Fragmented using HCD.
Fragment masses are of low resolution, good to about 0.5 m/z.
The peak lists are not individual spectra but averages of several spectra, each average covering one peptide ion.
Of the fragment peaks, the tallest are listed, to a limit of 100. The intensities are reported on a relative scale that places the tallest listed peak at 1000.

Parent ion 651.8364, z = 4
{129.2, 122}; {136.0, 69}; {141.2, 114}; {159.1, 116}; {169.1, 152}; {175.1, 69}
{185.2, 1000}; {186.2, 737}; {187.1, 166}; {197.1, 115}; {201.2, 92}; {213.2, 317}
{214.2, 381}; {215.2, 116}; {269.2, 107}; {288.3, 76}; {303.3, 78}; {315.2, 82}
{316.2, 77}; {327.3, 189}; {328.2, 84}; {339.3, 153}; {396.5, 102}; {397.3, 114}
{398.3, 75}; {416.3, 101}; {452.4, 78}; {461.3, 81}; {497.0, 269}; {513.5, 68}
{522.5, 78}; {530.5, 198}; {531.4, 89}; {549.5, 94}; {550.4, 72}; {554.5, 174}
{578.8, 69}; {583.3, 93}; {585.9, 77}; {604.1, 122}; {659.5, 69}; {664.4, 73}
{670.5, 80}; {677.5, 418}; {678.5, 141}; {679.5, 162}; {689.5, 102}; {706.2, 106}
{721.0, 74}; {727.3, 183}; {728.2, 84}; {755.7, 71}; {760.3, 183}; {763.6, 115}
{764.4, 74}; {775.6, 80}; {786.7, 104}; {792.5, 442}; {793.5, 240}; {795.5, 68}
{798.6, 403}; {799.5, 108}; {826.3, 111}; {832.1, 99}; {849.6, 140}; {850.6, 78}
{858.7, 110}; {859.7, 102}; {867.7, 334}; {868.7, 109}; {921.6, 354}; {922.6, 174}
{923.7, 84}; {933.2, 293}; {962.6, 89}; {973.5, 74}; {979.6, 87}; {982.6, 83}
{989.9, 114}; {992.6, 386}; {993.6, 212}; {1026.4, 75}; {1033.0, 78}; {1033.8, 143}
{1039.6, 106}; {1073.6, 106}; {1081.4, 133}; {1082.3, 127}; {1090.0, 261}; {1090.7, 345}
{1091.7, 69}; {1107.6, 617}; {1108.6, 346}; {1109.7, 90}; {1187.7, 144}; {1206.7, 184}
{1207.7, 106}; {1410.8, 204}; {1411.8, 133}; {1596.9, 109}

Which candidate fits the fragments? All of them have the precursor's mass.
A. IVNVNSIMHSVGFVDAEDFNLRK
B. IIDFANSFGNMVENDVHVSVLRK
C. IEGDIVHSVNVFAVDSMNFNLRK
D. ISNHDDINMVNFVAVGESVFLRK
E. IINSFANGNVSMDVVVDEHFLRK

Result: A, IVNVNSIMHSVGFVDAEDFNLRK. In terms of matched b and y ions, the counts are 31 for A, 7 for B, 12 for C, 11 for D and 13 for E.

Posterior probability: 99%
Interpreted peaks:
  129.2 y1-H2O
  185.2 a2
  213.2 b2
  303.3 y2
  327.3 b3
  339.3 y5++
  416.3 y3
  461.3 y7++
  497.0 y8++
  513.5 y4-NH3
  522.5 b5-H2O
  530.5 y4
  531.4 y4 iso1
  554.5 y9++
  578.8 y15+++
  659.5 y5-H2O
  677.5 y5
  678.5 y5 iso1
  706.2 y12++
  727.3 y19+++
  755.7 y13++
  760.3 y20+++
  792.5 y6
  793.5 y6 iso1
  867.7 y15++
  921.6 y7
  922.6 y7 iso1
  933.2 y16++
  989.9 y17++
  992.6 y8
  993.6 y8 iso1
  1033.0 y18++
  1107.6 y9
  1108.6 y9 iso1
  1187.7 y21-H2O++
  1206.7 y10
  1207.7 y10 iso1
  1410.8 y12
  1411.8 y12 iso1
  1596.9 y14